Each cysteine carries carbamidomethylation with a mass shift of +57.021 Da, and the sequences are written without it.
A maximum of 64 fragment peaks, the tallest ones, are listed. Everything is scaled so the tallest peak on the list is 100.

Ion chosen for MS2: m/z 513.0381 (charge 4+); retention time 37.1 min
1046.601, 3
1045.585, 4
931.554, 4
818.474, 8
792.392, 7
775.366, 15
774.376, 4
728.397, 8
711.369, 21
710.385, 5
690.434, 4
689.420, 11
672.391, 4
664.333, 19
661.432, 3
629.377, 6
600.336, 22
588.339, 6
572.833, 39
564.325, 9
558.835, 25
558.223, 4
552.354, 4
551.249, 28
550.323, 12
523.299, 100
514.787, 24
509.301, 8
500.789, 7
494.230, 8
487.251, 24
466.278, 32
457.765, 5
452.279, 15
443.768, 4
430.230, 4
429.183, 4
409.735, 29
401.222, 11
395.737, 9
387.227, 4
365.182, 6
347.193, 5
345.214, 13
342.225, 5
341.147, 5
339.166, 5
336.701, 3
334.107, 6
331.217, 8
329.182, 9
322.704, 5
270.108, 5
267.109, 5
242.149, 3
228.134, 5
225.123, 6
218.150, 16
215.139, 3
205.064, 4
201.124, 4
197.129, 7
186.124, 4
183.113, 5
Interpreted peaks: 218.150 = y2 +AK; 347.193 = y3 +E; 494.230 = y4 +M[Oxidation]; 551.249 = y5 +G; 664.333 = y6 +L; 792.392 = y7 +Q; 186.124 = b2 +KG; 342.225 = b3 +R; 689.420 = b6 +PLH; 345.214 = b6++; 409.735 = b7++ +E; 931.554 = b8 +L; 466.278 = b8++; 1045.585 = b9 +N; 523.299 = b9++; 572.833 = b10++ +V; 629.377 = b11++ +L; 201.124 = y2-NH3; 329.182 = y3-H2O; 430.230 = y4-CH4SO; 487.251 = y5-CH4SO; 600.336 = y6-CH4SO; 728.397 = y7-CH4SO; 774.376 = y7-H2O; 775.366 = y7-NH3; 672.391 = b6-NH3; 336.701 = b6-NH3++; 401.222 = b7-NH3++; 457.765 = b8-NH3++; 514.787 = b9-NH3++; 564.325 = b10-NH3++; 205.064 = int. GM[Oxidation]; 228.134 = int. LN; 242.149 = int. LQ; 267.109 = int. HE; 334.107 = int. GM[Oxidation]E
Best match: KGRPLHELNVLQLGM[Oxidation]EAK, almost certain, 99%
Chemical formula: C89H153N27O26S; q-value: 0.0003; Taxon: Homo sapiens; Neutral mass: 2048.123 Da

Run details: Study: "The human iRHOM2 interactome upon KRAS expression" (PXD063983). The sample is from Homo sapiens. Sample details: material: cells (anti-HA immunoprecipitate); genotype: empty vector; treatment: KRAS G12V expression; medium: DMEM high glucose with 10% FBS; extract: anti-HA pull-down, on-bead tryptic digest. Enzyme: trypsin. MS2 spectra: HCD, acquired on Q Exactive.